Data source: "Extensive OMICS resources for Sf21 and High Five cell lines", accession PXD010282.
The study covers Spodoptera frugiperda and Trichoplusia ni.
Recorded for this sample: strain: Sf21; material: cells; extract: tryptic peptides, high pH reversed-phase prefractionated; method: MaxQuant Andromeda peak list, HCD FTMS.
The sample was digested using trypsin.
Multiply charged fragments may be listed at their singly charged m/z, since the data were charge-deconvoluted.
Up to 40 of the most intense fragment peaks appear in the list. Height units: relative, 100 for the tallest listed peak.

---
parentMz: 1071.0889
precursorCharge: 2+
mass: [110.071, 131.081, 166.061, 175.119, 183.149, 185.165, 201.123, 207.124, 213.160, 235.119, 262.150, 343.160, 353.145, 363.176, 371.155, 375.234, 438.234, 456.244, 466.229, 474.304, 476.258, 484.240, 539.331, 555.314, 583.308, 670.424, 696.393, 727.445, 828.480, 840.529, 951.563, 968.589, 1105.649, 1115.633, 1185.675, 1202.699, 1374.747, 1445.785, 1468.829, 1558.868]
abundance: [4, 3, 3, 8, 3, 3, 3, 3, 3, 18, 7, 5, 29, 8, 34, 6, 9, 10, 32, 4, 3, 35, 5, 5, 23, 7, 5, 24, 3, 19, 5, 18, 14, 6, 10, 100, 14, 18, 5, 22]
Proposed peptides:
* [Gln->pyro-Glu]-QTGTLVLAGDPHQLGPVVISR (99%)
Modified residues: cyclisation to pyroglutamate on the N-terminus
Mass error: -0.4 ppm
Explained intensity: 93%
Bond coverage: 15 of 20
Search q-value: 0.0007
Measured neutral mass: 2140.163 Da
Order taken from the database: Q1-T4, G9-D10, P16-V17
Identified fragments: H immonium at 110.071, y1 at 175.119, int LV-28 at 185.165, int IS at 201.123, int PH-28 at 207.124, int LV at 213.160, int PH at 235.119, y2 at 262.150, a4 at 343.160, b4-18 at 353.145, int PHQ at 363.176, b4 at 371.155, y3 at 375.234, a5 at 456.244, b5-18 at 466.229, y4 at 474.304, int PHQL at 476.258, b5 at 484.240, a6 at 555.314, b6 at 583.308, y6 at 670.424, b7 at 696.393, y7 at 727.445, y8 at 840.529, y9-17 at 951.563, y9 at 968.589, y10 at 1105.649, y11-17 at 1185.675, y11 at 1202.699, y13 at 1374.747, y14 at 1445.785, y15 at 1558.868